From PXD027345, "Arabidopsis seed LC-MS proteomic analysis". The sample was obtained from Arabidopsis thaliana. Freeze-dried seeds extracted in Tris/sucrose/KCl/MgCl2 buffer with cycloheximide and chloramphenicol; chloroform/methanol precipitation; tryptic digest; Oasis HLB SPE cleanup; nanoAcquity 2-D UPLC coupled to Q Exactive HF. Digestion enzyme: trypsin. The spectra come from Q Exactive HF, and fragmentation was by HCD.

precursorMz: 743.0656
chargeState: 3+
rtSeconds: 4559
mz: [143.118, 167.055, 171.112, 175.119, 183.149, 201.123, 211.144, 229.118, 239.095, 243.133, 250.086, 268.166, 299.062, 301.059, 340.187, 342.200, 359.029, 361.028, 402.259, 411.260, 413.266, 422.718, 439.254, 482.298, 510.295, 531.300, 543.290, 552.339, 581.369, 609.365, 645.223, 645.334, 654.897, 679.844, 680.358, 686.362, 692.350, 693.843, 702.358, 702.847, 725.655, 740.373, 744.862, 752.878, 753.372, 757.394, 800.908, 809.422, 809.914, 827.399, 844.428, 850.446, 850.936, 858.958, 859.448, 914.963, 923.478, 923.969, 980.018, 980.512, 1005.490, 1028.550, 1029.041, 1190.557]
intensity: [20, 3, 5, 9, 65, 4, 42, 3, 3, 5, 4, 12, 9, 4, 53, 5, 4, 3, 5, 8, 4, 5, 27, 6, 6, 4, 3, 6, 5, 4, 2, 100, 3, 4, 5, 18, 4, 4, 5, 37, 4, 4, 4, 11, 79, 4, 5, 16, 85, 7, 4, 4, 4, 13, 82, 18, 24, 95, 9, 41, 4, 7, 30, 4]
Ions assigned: 175.12 = y1 +R; 402.26 = y3 +AR; 531.30 = y4 +E; 757.39 = y6 +PE; 844.43 = y7 +S; 422.72 = y7^2+; 543.29 = y9^2+ +QI; 645.33 = y11^2+ +GF; 702.85 = y12^2+ +N[Deamidated]; 753.37 = y13^2+ +T; 809.91 = y14^2+ +I; 859.45 = y15^2+ +V; 923.97 = y16^2+ +E; 980.51 = y17^2+ +L; 1029.04 = y18^2+ +P; 686.36 = y18^3+; 171.11 = b2 +GL; 268.17 = b3 +P; 510.30 = b5 +LE; 609.37 = b6 +V; 740.37 = y6-NH3; 827.40 = y7-NH3; 693.84 = y12-H2O^2+; 744.86 = y13-NH3^2+; 800.91 = y14-H2O^2+; 850.45 = y15-H2O^2+; 850.94 = y15-NH3^2+; 914.96 = y16-H2O^2+; 143.12 = a2; 482.30 = a5; 581.37 = a6; 183.15 = int(LP-CO); 201.12 = int(IS); 211.14 = int(LP); 229.12 = int(EV); 243.13 = int(LE); 340.19 = int(PLE); 342.20 = int(LEV); 439.25 = int(PLEV); 552.34 = int(PLEVI)
Proposed sequence: GLPLEVITN[Deamidated]GFQISPEEARR
Reliability: very strong, 98%
Alternatives: none in contention
PTMs: deamidation on N9; Error: +4.7 ppm; Bond coverage: 14 of 19; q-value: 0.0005